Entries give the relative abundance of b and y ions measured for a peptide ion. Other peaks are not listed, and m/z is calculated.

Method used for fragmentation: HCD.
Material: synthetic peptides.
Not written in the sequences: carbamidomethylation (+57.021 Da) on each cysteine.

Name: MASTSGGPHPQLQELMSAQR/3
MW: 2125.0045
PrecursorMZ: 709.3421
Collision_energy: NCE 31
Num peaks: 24
175.119 8 y1+
203.085 29 b2+
290.117 9 b3+
303.178 2 y2+
374.215 3 y3+
461.247 13 y4+
592.287 18 y5+
650.838 10 y11++
705.371 12 y6+
719.367 3 y12++
767.893 5 y13++
796.404 9 y14++
824.915 28 y15++
834.414 11 y7+
868.431 50 y16++
918.955 27 y17++
962.471 100 y18++
962.472 100 y8+
997.989 39 y19++
1075.556 7 y9+
1203.615 4 y10+
1300.668 56 y11+
1437.727 3 y12+
1534.732 1 b15+

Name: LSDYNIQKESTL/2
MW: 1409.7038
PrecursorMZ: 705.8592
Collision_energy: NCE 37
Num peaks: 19
132.102 34 y1+
201.123 46 b2+
233.150 53 y2+
316.150 85 b3+
320.182 5 y3+
449.224 3 y4+
479.214 8 b4+
577.319 100 y5+
593.257 44 b5+
705.378 40 y6+
706.341 22 b6+
818.462 19 y7+
834.399 4 b7+
932.505 13 y8+
1091.537 9 b9+
1095.568 6 y9+
1178.569 2 b10+
1210.595 4 y10+
1297.627 4 y11+

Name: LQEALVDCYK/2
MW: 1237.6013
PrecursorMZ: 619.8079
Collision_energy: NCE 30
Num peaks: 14
147.113 12 y1+
242.150 79 b2+
310.176 8 y2+
371.193 18 b3+
399.197 2 y6++
442.230 11 b4+
470.207 20 y3+
563.266 5 y9++
585.234 33 y4+
684.302 38 y5+
797.386 30 y6+
868.423 46 y7+
997.466 100 y8+
1125.525 4 y9+

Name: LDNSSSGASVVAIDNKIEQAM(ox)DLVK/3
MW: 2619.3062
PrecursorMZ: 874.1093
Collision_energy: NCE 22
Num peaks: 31
147.113 15 y1+
229.118 100 b2+
246.181 7 y2+
343.161 70 b3+
359.265 11 y3+
430.193 77 b4+
517.225 38 b5+
604.257 19 b6+
621.328 4 y5+
652.848 17 y11++
661.279 5 b7+
692.365 7 y6+
710.361 33 y12++
732.316 14 b8+
766.903 21 y13++
802.422 38 y14++
820.423 13 y7+
836.431 6 b17++
851.956 56 y15++
901.490 24 y16++
945.006 48 y17++
949.466 16 y8+
980.525 18 y18++
1000.500 7 b20++
1009.035 59 y19++
1017.485 10 b11+
1052.551 72 y20++
1062.550 8 y9+
1096.067 62 y21++
1196.605 25 y23++
1254.118 7 y24++

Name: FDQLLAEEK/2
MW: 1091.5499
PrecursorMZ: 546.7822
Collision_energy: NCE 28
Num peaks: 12
147.113 75 y1+
263.103 43 b2+
276.155 30 y2+
391.161 44 b3+
405.198 24 y3+
476.235 100 y4+
504.245 30 b4+
589.319 97 y5+
617.329 12 b5+
702.403 67 y6+
830.462 66 y7+
945.489 68 y8+

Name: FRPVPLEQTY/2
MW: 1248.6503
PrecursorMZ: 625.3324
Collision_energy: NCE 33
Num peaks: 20
182.081 60 y1+
283.129 59 y2+
299.179 32 b5++
304.177 28 b2+
355.721 4 b6++
401.230 2 b3+
411.187 4 y3+
420.242 14 b7++
484.272 7 b8++
500.298 91 b4+
534.795 7 b9++
540.230 1 y4+
597.351 3 b5+
653.314 1 y5+
710.435 62 b6+
750.367 12 y6+
839.477 100 b7+
946.488 1 y8+
967.536 55 b8+
1068.584 7 b9+

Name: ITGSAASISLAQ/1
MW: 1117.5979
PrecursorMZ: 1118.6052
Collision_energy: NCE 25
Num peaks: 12
430.230 17 b5+
501.267 31 b6+
531.314 13 y5+
588.299 70 b7+
618.346 18 y6+
689.383 12 y7+
701.383 100 b8+
760.420 11 y8+
788.415 53 b9+
901.499 60 b10+
904.473 13 y10+
972.536 88 b11+